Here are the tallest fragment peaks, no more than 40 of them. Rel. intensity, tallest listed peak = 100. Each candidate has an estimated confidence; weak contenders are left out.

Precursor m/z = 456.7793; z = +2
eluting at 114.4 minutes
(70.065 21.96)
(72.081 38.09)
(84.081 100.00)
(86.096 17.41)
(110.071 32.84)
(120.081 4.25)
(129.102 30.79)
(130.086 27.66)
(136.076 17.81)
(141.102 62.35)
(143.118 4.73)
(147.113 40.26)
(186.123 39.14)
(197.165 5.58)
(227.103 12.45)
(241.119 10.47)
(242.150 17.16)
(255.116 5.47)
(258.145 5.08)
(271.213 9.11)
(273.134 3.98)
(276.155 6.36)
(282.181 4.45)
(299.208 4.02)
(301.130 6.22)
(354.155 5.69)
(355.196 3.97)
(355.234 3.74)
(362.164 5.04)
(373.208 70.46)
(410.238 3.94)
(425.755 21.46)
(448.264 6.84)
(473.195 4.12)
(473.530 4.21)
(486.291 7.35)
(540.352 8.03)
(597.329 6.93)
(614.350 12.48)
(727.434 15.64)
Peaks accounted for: [(147.113, "y1+"), (276.155, "y2+"), (373.208, "y3+"), (486.291, "y4+"), (614.350, "y5+"), (727.434, "y6+"), (186.123, "b1+"), (299.208, "b2+"), (540.352, "b4+"), (129.102, "y1-H2O+"), (130.086, "y1-NH3+"), (258.145, "y2-H2O+"), (355.196, "y3-H2O+"), (597.329, "y5-NH3+"), (282.181, "b2-NH3+"), (410.238, "b3-NH3+"), (271.213, "a2+"), (448.264, "precursor-NH3++"), (227.103, "internal PE"), (242.150, "internal IQ"), (355.234, "internal IQI"), (70.065, "Imm-P"), (84.081, "Imm-K-NH3"), (86.096, "Imm-L/I")]
Suggested sequence: [Carbamidomethyl]-KIQIPEK (0.65); or K[Carbamidomethyl]IQIPEK (0.25)
These differ only in where the modification sits.
Protein: Putative peptidyl-prolyl cis-trans isomerase jhp_0161 (jhp_0161, Q9ZMQ7)

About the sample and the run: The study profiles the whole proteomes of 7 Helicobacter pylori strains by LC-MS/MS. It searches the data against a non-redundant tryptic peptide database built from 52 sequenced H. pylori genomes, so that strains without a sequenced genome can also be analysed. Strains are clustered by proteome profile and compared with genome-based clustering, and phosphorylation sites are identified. The sample: organism: Helicobacter pylori. Proteins were cut into peptides with trypsin.